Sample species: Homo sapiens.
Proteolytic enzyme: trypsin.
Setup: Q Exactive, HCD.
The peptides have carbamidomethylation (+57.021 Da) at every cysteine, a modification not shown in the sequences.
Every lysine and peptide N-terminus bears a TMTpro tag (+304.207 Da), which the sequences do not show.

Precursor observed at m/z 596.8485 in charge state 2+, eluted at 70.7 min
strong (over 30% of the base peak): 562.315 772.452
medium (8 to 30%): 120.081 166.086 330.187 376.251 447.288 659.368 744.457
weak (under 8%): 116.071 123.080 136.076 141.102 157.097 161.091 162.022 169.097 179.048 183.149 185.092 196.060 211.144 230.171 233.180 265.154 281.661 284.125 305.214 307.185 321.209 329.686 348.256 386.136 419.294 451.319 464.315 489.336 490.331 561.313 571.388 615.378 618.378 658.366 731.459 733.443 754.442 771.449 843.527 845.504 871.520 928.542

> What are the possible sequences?
AADPLVGVF
ID confidence: 99%
Next best: none

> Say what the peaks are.
ion	m/z
y1	166.086
y2	265.154
b1	376.251
b2	447.288
b3	562.315
b4	659.368
b5	772.452
b6	871.520
b7	928.542
b5-H2O	754.442
a1	348.256
a2	419.294
a5	744.457
a6	843.527
internal VG	157.097
internal PL-CO	183.149
internal PL	211.144
internal ADP	284.125
imm. F	120.081
cleaved tag	305.214

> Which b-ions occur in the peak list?
b1, b2, b3, b4, b5, b6 and b7.

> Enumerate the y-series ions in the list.
y1 and y2.

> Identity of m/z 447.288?
mz=447.288; ion=b2; description=the first 2 residues (AA), charge 1+